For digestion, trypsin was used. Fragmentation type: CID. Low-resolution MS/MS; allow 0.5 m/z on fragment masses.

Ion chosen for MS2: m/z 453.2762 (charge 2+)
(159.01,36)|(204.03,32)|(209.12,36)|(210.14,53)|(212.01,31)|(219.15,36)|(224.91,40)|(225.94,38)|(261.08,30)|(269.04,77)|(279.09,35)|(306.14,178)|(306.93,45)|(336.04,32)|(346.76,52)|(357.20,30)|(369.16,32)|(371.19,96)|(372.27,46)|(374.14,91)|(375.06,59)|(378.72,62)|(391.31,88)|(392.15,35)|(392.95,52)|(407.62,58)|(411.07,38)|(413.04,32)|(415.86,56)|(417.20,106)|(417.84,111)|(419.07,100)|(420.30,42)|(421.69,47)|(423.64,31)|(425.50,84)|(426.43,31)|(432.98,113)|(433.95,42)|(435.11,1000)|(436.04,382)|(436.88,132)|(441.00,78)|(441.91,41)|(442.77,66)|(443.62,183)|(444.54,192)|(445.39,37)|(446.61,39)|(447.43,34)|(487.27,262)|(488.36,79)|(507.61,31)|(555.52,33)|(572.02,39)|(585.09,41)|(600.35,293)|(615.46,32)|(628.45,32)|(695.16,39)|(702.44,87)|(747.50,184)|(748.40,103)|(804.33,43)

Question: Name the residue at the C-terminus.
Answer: The residue is lysine (K).

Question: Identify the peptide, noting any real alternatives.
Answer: TGFLGLIGK (confidence 0.95)

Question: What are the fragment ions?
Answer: y(2) = 204.03; y(5) = 487.27; y(6) = 600.35; y(7) = 747.50; y(7)(2+) = 374.14; b(2) = 159.01; b(3) = 306.14; b(7) = 702.44; precursor-18(2+) = 444.54; y(5) M+1 = 488.36; y(7) M+1 = 748.40

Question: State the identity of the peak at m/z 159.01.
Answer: The signal at m/z 159.01 is annotated b(2): the first 2 residues (TG), charge 1+.